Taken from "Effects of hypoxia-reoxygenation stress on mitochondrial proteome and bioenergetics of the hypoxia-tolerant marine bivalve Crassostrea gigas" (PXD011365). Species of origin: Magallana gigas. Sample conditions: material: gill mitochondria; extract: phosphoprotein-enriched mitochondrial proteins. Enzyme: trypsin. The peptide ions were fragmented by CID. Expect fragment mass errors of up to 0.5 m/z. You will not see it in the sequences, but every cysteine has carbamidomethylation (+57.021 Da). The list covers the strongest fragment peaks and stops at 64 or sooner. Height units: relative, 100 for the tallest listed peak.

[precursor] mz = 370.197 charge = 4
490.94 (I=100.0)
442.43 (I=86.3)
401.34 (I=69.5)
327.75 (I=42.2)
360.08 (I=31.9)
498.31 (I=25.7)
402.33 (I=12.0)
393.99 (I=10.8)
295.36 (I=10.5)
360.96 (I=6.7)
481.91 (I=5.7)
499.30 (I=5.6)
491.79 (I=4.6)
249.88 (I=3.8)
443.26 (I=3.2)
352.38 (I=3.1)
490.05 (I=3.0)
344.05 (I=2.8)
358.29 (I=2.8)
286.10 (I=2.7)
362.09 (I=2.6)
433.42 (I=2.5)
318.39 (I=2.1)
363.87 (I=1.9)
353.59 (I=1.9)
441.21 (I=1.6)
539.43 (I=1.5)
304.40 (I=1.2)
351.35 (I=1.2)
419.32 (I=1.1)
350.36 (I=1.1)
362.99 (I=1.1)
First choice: SKKEDTPPPPPER
Conf.: 90%
Molecular formula: C64H104N18O22; Monoisotopic mass: 1476.7573 Da; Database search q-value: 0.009; Observed mass: 1476.759 Da; Order not shown by the fragments: S1-P7, P11-R13
Peaks accounted for:
b9++ 490.94
b8++ 442.43
y3 401.34
b9+++ 327.75
b10+++ 360.08
y4 498.31
y3 isotope 402.33
b7++ 393.99
y4 isotope 499.30